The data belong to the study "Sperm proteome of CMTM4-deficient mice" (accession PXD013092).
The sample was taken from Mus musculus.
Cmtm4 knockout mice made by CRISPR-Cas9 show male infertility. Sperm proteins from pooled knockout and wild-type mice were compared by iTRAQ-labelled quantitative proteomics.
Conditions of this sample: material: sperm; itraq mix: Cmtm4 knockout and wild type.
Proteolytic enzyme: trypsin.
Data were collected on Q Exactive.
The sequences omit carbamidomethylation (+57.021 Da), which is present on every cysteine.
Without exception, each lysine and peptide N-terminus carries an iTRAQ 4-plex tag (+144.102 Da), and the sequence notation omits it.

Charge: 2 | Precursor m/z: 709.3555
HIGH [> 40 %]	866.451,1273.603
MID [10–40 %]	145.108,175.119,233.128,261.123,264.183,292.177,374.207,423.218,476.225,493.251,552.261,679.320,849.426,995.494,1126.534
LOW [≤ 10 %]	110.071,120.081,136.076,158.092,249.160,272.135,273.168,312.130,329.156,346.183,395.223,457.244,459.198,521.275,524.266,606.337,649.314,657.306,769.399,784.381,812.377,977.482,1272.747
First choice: FMEPYIFGNR
Match probability: 99%
PTMs: only the fixed ones; Elemental formula: C64[13C]3H96N15[15N]O16S; Theoretical neutral mass: 1416.6982 Da; Error: -1.2 ppm; Bond coverage: 8 of 9; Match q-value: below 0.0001; Taxon: Mus musculus; Residues whose order the peaks leave open: G8-N9
Fragment assignments: y1 175.119; y3 346.183; y4 493.251; y5 606.337; y6 769.399; y7 866.451; y8 995.494; y9 1126.534; b1 292.177; b2 423.218; b3 552.261; b4 649.314; b5 812.377; y1-NH3 158.092; y2-NH3 272.135; y3-NH3 329.156; y4-NH3 476.225; y7-NH3 849.426; y8-H2O 977.482; a1 264.183; a2 395.223; a3 524.266; a5 784.381; PY-CO internal 233.128; PY internal 261.123; PYI internal 374.207; PYIF internal 521.275; imm F 120.081; imm Y 136.076; intact tag 145.108